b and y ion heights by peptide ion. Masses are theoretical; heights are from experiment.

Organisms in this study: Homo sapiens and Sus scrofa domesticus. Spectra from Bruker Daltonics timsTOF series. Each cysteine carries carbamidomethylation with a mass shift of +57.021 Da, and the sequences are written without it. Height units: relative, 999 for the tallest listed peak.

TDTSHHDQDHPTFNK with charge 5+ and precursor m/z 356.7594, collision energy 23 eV
261.156 783 y2
408.224 578 y3
519.200 725 b9²⁺
542.221 196 b5
606.325 793 y5
619.781 999 y10²⁺

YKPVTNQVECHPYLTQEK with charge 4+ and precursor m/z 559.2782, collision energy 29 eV
202.611 48 y3²⁺
276.155 548 y2
292.166 392 b2
404.214 473 y3
505.262 709 y4
508.264 231 y8²⁺
588.279 559 y9²⁺
589.334 354 b5
618.346 865 y5
652.801 999 y10²⁺
702.335 349 y11²⁺
703.377 370 b6
766.364 338 y12²⁺
781.409 951 y6
831.436 516 b7
873.909 414 y14²⁺
878.462 897 y7
930.504 311 b8
971.970 414 y16²⁺
1015.521 48 y8
1175.551 177 y9

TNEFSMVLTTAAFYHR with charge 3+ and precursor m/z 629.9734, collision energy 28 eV
345.140 999 b3
433.219 333 y7²⁺
492.209 783 b4
622.310 833 y4
693.347 617 y5
698.856 960 y12²⁺
764.384 920 y6
1413.672 588 b13

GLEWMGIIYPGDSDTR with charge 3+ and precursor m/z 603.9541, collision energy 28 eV
300.155 759 b3
374.167 999 y7²⁺
478.226 853 y4
650.274 972 y6
674.297 879 b6
747.327 666 y7
787.381 773 b7
900.465 559 b8
910.390 893 y8
1023.474 533 y9
1193.580 333 y11

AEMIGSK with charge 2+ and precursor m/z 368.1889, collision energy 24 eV
234.145 999 y2
291.166 759 y3
404.250 768 y4
535.291 749 y5
664.333 605 y6

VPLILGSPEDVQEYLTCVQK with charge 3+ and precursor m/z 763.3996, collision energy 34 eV
310.213 807 b3
423.297 999 b4
456.236 660 y7²⁺
520.758 678 y8²⁺
534.270 376 y4
536.381 614 b5
584.787 889 y9²⁺
593.402 83 b6
635.318 742 y5
680.434 651 b7
748.402 413 y6
756.356 413 y12²⁺
906.529 403 b9
911.466 449 y7
1021.556 642 b10
1040.508 907 y8
1120.625 477 b11
1168.567 614 y9

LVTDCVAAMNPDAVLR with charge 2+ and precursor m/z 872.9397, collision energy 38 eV
288.203 304 y2
429.234 761 b4
458.309 323 y4
589.265 742 b5
670.388 913 y6
688.333 409 b6
759.371 999 b7
784.431 409 y7
830.408 200 b8
915.472 114 y8
986.509 276 y9
1057.546 599 y10
1075.491 390 b10
1156.614 352 y11
1316.645 409 y12
1532.720 380 y14

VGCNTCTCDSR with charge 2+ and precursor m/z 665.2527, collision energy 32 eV
262.151 999 y2
317.128 385 b3
377.178 253 y3
431.171 425 b4
537.209 344 y4
638.256 368 y5
798.287 477 y6
899.335 344 y7
953.327 465 b8
1013.378 368 y8
1068.354 201 b9
1230.430 138 y10

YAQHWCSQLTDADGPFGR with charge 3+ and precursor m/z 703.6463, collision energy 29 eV
363.166 480 b3
379.209 511 y3
468.215 282 y9²⁺
476.262 435 y4
500.225 435 b4
531.217 999 b8²⁺
533.283 679 y5
587.759 541 b9²⁺
638.282 831 b10²⁺
648.310 694 y6
695.796 374 b11²⁺
719.347 450 y7
731.314 389 b12²⁺
788.828 137 b13²⁺
817.339 679 b14²⁺
834.374 801 y8
846.335 458 b6
933.367 328 b7
935.422 183 y9
939.399 465 b16²⁺
1048.506 267 y10
1061.426 389 b8
1174.510 389 b9

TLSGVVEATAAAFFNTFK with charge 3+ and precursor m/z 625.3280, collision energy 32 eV
294.181 505 y2
359.193 560 b4
395.229 834 y3
473.245 516 y8²⁺
509.272 483 y4
557.329 593 b6
656.340 999 y5
659.327 230 y12²⁺
686.372 494 b7
757.409 714 b8
758.396 263 y14²⁺
803.409 977 y6
858.457 966 b9
874.446 845 y7
945.483 494 y8
1016.520 615 y9
1117.568 318 y10
1188.605 483 y11
1317.647 692 y12

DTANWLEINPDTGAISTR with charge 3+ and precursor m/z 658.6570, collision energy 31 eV
276.167 999 y2
363.199 508 y3
459.238 612 y9²⁺
476.283 806 y4
547.320 596 y5
588.241 387 b5
604.341 774 y6
701.325 395 b6
705.389 564 y7
820.416 218 y8
917.469 403 y9
1031.512 395 y10
1144.596 338 y11